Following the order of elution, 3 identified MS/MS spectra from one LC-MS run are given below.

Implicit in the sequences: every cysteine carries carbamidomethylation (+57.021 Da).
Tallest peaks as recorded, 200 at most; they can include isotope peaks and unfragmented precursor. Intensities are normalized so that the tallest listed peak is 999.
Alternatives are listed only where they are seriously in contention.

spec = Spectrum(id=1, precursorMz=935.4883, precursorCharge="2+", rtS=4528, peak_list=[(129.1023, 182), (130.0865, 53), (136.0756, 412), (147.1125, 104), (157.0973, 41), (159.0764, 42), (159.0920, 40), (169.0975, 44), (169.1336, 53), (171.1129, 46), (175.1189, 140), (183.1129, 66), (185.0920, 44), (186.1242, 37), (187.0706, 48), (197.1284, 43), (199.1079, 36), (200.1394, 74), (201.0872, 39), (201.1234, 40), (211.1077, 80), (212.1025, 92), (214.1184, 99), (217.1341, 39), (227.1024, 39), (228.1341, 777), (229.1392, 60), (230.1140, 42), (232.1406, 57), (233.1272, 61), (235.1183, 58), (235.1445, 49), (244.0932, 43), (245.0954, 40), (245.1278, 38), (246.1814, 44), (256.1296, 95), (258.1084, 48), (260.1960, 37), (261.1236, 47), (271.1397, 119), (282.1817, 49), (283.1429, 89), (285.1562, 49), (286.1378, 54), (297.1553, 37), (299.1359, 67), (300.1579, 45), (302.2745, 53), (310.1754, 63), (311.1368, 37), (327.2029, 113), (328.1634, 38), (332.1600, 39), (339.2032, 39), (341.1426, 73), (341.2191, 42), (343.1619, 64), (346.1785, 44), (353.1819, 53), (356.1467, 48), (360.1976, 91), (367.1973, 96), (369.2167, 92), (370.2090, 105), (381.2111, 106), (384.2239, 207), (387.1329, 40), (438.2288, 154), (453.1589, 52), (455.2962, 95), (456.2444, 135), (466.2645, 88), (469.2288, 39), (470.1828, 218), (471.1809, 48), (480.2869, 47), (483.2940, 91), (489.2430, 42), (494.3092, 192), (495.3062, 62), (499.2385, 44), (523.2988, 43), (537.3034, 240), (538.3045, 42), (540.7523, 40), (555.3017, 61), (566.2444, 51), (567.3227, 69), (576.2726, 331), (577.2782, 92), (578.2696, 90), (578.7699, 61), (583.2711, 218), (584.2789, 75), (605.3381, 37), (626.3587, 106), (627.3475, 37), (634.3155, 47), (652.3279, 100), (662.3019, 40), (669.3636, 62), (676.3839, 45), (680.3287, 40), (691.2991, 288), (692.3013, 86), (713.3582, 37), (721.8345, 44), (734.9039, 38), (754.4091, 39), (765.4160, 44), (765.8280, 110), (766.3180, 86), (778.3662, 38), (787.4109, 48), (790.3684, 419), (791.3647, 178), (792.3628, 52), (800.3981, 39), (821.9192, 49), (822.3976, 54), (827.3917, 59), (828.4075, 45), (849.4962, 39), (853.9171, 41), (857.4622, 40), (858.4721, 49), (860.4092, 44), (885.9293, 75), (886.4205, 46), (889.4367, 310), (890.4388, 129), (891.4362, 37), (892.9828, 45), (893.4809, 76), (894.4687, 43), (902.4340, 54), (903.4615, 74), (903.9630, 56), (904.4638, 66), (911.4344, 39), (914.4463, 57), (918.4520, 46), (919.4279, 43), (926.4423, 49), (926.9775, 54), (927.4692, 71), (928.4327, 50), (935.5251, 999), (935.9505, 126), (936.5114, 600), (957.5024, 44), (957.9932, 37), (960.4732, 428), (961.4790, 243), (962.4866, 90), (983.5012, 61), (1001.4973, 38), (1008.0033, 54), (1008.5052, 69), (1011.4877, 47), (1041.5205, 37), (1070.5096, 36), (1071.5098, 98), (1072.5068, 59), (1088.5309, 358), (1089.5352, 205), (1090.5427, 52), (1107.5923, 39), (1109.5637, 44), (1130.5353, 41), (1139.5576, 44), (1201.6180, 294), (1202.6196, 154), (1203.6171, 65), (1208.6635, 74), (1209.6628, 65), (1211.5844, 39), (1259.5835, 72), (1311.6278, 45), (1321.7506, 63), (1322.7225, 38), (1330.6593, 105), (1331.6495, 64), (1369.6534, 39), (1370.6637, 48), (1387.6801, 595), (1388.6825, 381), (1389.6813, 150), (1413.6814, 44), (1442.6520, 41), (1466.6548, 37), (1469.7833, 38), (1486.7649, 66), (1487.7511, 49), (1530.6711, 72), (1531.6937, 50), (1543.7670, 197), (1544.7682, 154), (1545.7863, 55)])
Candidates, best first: {"LNVGVGELQAVVDSEQGR": "99%"}
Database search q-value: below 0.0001
Order not shown by the fragments: L1-N2
Marked peaks: 129.1023 = int. VG-CO, 157.0973 = int. VG, 159.0764 = int. GE-CO, 171.1129 = int. AV, 175.1189 = y1, 186.1242 = int. NV-CO, 187.0706 = int. GE, 200.1394 = a2, 211.1077 = b2-NH3, 214.1184 = int. NV, 228.1341 = b2, 229.1392 = b2 isotope, 230.1140 = int. EQ-CO, 232.1406 = y2, 258.1084 = int. EQ, 271.1397 = int. NVG, 286.1378 = int. VGE, 300.1579 = int. GEL, 310.1754 = b3-NH3, 327.2029 = b3, 343.1619 = int. GVGE, 360.1976 = y3, 367.1973 = b4-NH3, 370.2090 = int. NVGV, 384.2239 = b4, 455.2962 = a5, 466.2645 = b5-NH3, 483.2940 = b5, 489.2430 = y4, 576.2726 = y5, 577.2782 = y5 isotope, 652.3279 = b7-NH3, 691.2991 = y6, 692.3013 = y6 isotope, 765.4160 = b8-NH3, 790.3684 = y7, 791.3647 = y7 isotope, 792.3628 = y7 2nd isotope, 821.9192 = y16^2, 889.4367 = y8, 890.4388 = y8 isotope, 891.4362 = y8 2nd isotope, 926.9775 = precursor-NH3^2, 960.4732 = y9, 961.4790 = y9 isotope, 962.4866 = y9 2nd isotope, 1071.5098 = y10-NH3, 1072.5068 = y10-NH3 isotope, 1088.5309 = y10, 1089.5352 = y10 isotope, 1090.5427 = y10 2nd isotope, 1201.6180 = y11, 1202.6196 = y11 isotope, 1203.6171 = y11 2nd isotope, 1330.6593 = y12, 1370.6637 = y13-NH3, 1387.6801 = y13, 1388.6825 = y13 isotope, 1389.6813 = y13 2nd isotope, 1543.7670 = y15, 1544.7682 = y15 isotope

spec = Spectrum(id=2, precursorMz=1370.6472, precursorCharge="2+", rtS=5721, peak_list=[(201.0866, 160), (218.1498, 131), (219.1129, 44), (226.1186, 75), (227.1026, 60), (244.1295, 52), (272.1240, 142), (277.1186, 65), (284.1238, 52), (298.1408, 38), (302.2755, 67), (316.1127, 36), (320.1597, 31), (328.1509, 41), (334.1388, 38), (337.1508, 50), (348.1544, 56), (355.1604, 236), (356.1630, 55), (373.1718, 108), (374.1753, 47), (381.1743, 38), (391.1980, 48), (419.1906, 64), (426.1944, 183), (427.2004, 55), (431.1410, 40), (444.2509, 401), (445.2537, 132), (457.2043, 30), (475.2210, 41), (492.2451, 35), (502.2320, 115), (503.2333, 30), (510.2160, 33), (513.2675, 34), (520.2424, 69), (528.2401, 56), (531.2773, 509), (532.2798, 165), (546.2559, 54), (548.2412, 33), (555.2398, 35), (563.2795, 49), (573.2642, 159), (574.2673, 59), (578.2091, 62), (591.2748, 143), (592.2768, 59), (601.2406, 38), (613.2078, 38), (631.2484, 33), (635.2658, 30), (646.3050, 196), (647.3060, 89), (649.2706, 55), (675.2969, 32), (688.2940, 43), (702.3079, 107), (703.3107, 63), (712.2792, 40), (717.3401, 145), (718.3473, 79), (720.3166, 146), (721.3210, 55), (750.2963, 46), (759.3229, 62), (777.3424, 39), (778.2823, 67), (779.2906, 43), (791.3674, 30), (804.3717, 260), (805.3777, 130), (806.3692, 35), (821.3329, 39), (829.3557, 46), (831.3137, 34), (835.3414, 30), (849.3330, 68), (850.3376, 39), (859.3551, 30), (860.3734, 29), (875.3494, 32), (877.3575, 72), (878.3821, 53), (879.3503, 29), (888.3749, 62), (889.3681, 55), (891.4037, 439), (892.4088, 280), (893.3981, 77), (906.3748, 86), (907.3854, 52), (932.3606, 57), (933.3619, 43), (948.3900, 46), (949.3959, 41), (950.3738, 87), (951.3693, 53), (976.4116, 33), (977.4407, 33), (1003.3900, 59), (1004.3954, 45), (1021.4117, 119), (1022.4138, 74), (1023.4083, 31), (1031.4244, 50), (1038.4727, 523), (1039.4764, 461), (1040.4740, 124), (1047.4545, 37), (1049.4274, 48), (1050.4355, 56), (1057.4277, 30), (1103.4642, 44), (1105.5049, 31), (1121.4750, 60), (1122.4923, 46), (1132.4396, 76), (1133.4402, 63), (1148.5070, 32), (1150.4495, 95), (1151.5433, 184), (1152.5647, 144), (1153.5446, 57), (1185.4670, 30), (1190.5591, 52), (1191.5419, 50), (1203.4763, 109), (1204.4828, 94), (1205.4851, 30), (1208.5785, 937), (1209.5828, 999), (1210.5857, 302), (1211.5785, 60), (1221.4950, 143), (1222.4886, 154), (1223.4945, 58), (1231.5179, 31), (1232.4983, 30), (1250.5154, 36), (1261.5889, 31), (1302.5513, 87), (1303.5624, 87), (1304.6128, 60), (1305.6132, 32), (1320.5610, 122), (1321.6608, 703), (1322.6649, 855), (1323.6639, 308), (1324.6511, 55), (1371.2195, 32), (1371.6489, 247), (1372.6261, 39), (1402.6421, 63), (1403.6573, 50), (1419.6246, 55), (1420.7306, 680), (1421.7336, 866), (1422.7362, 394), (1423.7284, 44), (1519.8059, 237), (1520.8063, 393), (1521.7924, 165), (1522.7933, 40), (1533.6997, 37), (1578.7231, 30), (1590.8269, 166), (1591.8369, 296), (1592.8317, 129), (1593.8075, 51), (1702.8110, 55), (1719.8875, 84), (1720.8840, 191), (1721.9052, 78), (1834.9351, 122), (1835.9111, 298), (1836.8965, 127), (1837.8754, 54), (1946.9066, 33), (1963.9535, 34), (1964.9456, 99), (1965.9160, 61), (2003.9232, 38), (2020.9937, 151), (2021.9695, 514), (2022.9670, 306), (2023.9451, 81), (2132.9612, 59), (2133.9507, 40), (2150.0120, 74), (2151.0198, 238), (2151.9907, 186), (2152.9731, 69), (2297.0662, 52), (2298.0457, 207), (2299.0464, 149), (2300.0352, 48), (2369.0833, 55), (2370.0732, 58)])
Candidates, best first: {"AEATAFEGEDEAVVLGLFSSADSPEAK": "99%"}
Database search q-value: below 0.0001
Order not shown by the fragments: A1-E2, A5-F6, P24-E25, A26-K27
Marked peaks: 201.0866 = b2, 218.1498 = y2, 219.1129 = int. AF, 227.1026 = int. PE, 244.1295 = a3, 272.1240 = b3, 277.1186 = int. FE, 298.1408 = int. PEA, 316.1127 = int. EGE, 320.1597 = int. TAF, 334.1388 = int. FEG, 348.1544 = int. AFE, 355.1604 = b4-H2O, 356.1630 = b4-H2O isotope, 373.1718 = b4, 374.1753 = b4 isotope, 391.1980 = int. ATAF, 426.1944 = b5-H2O, 427.2004 = b5-H2O isotope, 431.1410 = int. EGED, 444.2509 = y4, 445.2537 = y4 isotope, 513.2675 = y5-H2O, 531.2773 = y5, 532.2798 = y5 isotope, 563.2795 = a6, 573.2642 = b6-H2O, 574.2673 = b6-H2O isotope, 591.2748 = b6, 592.2768 = b6 isotope, 646.3050 = y6, 647.3060 = y6 isotope, 702.3079 = b7-H2O, 703.3107 = b7-H2O isotope, 717.3401 = y7, 718.3473 = y7 isotope, 720.3166 = b7, 721.3210 = b7 isotope, 759.3229 = b8-H2O, 777.3424 = b8, 804.3717 = y8, 805.3777 = y8 isotope, 878.3821 = a9, 888.3749 = b9-H2O, 891.4037 = y9, 892.4088 = y9 isotope, 906.3748 = b9, 907.3854 = b9 isotope, 1003.3900 = b10-H2O, 1004.3954 = b10-H2O isotope, 1021.4117 = b10, 1022.4138 = b10 isotope, 1023.4083 = b10 2nd isotope, 1038.4727 = y10, 1039.4764 = y10 isotope, 1040.4740 = y10 2nd isotope, 1132.4396 = b11-H2O, 1133.4402 = b11-H2O isotope, 1150.4495 = b11, 1151.5433 = y11, 1190.5591 = y12-H2O, 1191.5419 = y12-NH3, 1203.4763 = b12-H2O, 1204.4828 = b12-H2O isotope, 1205.4851 = b12-H2O 2nd isotope, 1208.5785 = y12, 1209.5828 = y12 isotope, 1210.5857 = y12 2nd isotope, 1211.5785 = y12 3rd isotope, 1221.4950 = b12, 1222.4886 = b12 isotope, 1223.4945 = b12 2nd isotope, 1261.5889 = y25-H2O^2, 1302.5513 = b13-H2O, 1303.5624 = b13-H2O isotope, 1320.5610 = b13, 1321.6608 = y13, 1322.6649 = y13 isotope, 1323.6639 = y13 2nd isotope, 1419.6246 = b14, 1420.7306 = y14, 1421.7336 = y14 isotope, 1422.7362 = y14 2nd isotope, 1423.7284 = y14 3rd isotope, 1519.8059 = y15, 1520.8063 = y15 isotope, 1590.8269 = y16, 1591.8369 = y16 isotope, 1592.8317 = y16 2nd isotope, 1702.8110 = b17, 1719.8875 = y17, 1946.9066 = y19-NH3, 1963.9535 = y19, 2003.9232 = y20-NH3, 2023.9451 = b20, 2132.9612 = y21-NH3, 2133.9507 = y21-NH3 isotope, 2150.0120 = y21, 2297.0662 = b23

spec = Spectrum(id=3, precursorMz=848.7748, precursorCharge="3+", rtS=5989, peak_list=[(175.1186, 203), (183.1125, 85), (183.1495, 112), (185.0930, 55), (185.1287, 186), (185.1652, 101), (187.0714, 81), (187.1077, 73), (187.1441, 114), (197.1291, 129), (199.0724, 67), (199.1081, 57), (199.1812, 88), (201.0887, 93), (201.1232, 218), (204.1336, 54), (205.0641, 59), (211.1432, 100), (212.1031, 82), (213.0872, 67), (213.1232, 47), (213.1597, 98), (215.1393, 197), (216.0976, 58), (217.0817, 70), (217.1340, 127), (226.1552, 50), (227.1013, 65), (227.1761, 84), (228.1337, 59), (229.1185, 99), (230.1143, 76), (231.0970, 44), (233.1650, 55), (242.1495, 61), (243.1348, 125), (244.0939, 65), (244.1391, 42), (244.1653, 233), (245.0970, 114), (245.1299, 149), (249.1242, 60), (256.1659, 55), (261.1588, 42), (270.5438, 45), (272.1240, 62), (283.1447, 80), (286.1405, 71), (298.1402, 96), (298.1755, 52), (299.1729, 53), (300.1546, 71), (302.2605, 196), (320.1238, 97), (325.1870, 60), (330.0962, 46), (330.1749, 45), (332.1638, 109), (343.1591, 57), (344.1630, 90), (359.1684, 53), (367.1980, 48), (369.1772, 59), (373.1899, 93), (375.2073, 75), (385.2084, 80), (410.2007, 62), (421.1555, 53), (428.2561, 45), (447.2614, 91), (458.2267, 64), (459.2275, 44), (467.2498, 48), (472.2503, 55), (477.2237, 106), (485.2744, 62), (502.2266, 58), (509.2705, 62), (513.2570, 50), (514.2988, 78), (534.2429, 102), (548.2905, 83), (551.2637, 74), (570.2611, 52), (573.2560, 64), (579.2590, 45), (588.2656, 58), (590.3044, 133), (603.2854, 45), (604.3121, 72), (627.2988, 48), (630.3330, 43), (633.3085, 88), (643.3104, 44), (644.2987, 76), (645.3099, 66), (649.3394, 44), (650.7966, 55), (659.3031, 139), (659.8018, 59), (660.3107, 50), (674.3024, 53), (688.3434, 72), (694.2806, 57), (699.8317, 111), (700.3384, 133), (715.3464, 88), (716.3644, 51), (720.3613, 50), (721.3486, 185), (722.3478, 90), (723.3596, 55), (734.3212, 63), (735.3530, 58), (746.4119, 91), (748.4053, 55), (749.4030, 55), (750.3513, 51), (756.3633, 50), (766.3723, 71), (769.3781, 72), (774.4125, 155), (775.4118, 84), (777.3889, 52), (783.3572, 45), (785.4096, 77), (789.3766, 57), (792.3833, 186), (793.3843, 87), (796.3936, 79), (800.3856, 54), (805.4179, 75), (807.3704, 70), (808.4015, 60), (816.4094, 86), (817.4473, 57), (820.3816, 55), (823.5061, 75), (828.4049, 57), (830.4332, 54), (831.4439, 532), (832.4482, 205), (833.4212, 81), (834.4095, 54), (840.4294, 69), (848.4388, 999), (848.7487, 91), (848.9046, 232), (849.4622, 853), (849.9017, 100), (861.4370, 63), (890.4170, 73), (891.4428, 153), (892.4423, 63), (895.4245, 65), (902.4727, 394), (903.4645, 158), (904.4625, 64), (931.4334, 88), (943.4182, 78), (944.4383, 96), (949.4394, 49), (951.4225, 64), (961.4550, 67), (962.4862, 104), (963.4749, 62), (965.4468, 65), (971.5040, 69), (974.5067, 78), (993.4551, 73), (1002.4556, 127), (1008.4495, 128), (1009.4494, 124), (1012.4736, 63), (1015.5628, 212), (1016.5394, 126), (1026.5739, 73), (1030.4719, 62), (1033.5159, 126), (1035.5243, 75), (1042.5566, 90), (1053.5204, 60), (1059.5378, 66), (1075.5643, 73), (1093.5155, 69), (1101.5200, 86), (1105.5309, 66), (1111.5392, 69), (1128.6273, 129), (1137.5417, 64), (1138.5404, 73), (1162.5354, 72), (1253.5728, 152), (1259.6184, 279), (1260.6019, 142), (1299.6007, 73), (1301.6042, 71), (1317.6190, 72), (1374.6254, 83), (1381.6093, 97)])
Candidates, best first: {"ALAEAGMATDAVDTVLLAGGITQMPK": "99%"}
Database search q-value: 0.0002
Order not shown by the fragments: A1-L2, A5-G6, T9-D10, D13-T14, G20-I21, T22-Q23, P25-K26
Marked peaks: 185.1287 = b2, 226.1552 = y2-H2O, 228.1337 = int. GGI, 242.1495 = int. LAG, 244.1653 = y2, 256.1659 = b3, 272.1240 = int. AEA, 286.1405 = int. DAV, 299.1729 = int. LAGG, 367.1980 = b4-H2O, 375.2073 = y3, 385.2084 = b4, 485.2744 = a6, 513.2570 = b6, 604.3121 = y5, 644.2987 = b7, 715.3464 = b8, 774.4125 = y7, 775.4118 = y7 isotope, 831.4439 = y8, 832.4482 = y8 isotope, 902.4727 = y9, 931.4334 = b10, 1002.4556 = b11, 1015.5628 = y10, 1016.5394 = y20^2, 1101.5200 = b12, 1128.6273 = y11, 1299.6007 = b14-H2O, 1317.6190 = b14

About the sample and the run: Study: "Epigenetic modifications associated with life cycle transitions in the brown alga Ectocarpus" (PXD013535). Sample species: Ectocarpus siliculosus. Conditions of this sample: strain: Ec32; material: histones from isolated nuclei; extract: acid-extracted histones, SDS-PAGE gel band, protease digest. Proteins were subjected to digestion with trypsin. Fragmentation by HCD; spectra measured on Q Exactive HF-X.